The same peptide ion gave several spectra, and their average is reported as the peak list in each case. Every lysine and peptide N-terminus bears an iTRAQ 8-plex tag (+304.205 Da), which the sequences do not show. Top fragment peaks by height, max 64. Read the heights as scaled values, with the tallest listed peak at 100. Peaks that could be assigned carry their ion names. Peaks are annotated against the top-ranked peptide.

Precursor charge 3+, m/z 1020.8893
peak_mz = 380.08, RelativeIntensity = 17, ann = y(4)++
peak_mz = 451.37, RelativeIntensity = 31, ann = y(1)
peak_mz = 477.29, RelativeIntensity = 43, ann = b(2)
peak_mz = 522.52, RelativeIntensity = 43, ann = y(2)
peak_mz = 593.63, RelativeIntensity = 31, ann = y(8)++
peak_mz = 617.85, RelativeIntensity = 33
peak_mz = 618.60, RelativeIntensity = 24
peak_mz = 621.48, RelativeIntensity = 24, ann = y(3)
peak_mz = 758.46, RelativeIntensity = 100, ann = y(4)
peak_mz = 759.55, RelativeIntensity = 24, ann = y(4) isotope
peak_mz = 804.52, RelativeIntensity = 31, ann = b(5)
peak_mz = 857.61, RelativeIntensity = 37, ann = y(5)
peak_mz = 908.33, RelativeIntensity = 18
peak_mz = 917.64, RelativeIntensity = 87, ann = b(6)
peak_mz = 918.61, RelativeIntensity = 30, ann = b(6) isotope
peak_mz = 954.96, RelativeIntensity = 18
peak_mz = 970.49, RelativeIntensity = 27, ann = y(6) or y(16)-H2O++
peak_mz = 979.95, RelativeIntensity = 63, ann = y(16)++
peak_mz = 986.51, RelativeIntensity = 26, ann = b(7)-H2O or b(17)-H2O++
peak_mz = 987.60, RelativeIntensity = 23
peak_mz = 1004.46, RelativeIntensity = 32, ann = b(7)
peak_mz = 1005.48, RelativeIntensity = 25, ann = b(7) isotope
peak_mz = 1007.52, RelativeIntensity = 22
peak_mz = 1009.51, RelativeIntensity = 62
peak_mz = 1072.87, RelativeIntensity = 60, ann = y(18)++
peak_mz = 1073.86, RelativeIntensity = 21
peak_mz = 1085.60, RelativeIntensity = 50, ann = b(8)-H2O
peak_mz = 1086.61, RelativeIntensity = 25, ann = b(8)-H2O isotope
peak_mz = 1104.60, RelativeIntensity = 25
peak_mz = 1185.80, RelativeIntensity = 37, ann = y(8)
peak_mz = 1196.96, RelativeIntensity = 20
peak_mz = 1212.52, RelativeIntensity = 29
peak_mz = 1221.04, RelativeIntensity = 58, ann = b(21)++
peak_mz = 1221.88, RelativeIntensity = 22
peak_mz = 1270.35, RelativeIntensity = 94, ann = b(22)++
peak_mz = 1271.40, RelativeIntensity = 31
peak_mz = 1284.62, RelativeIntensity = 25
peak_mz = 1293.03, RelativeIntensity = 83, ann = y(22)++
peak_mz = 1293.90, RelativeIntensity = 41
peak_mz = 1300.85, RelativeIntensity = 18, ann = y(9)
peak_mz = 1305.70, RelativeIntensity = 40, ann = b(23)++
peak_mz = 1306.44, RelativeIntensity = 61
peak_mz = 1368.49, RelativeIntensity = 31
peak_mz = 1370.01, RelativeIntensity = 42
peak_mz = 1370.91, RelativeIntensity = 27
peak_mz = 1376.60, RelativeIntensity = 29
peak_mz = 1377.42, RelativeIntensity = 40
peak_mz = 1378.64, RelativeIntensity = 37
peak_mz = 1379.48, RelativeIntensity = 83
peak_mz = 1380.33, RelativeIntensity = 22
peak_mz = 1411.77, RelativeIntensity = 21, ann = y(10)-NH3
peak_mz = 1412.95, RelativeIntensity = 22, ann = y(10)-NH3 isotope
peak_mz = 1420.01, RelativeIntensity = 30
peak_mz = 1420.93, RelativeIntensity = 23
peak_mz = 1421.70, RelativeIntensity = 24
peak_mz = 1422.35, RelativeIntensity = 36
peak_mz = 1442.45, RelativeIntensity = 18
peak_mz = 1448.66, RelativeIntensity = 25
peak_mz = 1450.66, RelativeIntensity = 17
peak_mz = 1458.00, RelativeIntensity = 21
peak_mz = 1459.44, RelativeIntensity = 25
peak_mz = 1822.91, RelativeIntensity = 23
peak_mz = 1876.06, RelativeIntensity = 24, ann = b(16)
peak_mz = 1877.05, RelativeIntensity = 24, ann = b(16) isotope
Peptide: GDVNNISVGSGTNIQDNTLVHVAK
Estimated confidence: 99%
Modified residues: only the fixed ones
Molecular formula: C116[13C]14H218N38[15N]2O44
Theoretical neutral mass: 3059.6461 Da
Share of listed intensity explained: 54%
Bond coverage: 12 of 23
Protein: Gamma carbonic anhydrase 2, mitochondrial (GAMMACA2, Q9C6B3)
Location: 87-110
Species: Arabidopsis thaliana

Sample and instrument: The biological source of the sample is Arabidopsis thaliana. The peptide ions were fragmented by CID. Expect fragment mass errors of up to 0.5 m/z.